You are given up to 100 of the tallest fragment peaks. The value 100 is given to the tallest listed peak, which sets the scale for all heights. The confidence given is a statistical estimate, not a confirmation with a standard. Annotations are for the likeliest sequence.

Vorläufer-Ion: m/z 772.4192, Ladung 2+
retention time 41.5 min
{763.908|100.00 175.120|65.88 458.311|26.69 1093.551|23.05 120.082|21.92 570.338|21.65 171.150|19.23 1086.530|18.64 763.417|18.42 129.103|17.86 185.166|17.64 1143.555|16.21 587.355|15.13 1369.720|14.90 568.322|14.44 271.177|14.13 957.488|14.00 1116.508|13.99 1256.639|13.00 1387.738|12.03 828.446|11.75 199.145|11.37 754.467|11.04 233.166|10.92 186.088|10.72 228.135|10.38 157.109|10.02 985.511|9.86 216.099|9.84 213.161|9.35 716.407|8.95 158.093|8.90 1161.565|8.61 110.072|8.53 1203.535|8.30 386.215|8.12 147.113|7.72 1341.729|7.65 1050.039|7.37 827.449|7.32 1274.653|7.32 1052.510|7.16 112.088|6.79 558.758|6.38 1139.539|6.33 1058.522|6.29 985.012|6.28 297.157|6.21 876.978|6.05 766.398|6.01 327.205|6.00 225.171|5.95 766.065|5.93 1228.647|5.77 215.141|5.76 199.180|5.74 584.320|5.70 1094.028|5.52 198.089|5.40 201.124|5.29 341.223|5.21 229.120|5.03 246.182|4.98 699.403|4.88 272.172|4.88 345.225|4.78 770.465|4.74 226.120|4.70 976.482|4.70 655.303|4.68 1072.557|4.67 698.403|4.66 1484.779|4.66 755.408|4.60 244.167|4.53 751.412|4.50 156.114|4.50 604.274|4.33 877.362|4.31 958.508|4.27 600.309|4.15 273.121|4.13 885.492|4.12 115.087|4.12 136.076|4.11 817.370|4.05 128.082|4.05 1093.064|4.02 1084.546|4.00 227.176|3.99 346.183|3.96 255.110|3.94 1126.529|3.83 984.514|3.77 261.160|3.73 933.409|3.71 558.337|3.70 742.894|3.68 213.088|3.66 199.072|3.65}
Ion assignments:
y1 175.120
y4 458.311
y5 587.355
y6 716.407
y8 976.482
y10 1161.565
y11 1274.653
y12 1387.738
b6 699.403
b7 828.446
b8 957.488
b9 1086.530
b10 1143.555
b11 1256.639
b12 1369.720
y1-H2O 157.109
y1-NH3 158.093
y2-NH3 271.177
b10-NH3 1126.529
a11 1228.647
a12 1341.729
precursor-H2O²⁺ 763.417
precursor-NH3²⁺ 763.908
internal GQ 186.088
internal LL-CO 199.180
internal LL 227.176
imm. R-NH3 112.088
Putative peptide: RLLGQMEEEGILR
Match confidence: 0.99
Modified residues: none
Chemical formula: C65H114N20O21S
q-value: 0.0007
From protein: Phosphoenolpyruvate carboxykinase, cytosolic [GTP] (PCK1, P35558)
Precursor neutral mass: 1542.824 Da

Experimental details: Organism(s): Homo sapiens. Protease for the digest: trypsin. Data were collected with HCD fragmentation on Q Exactive.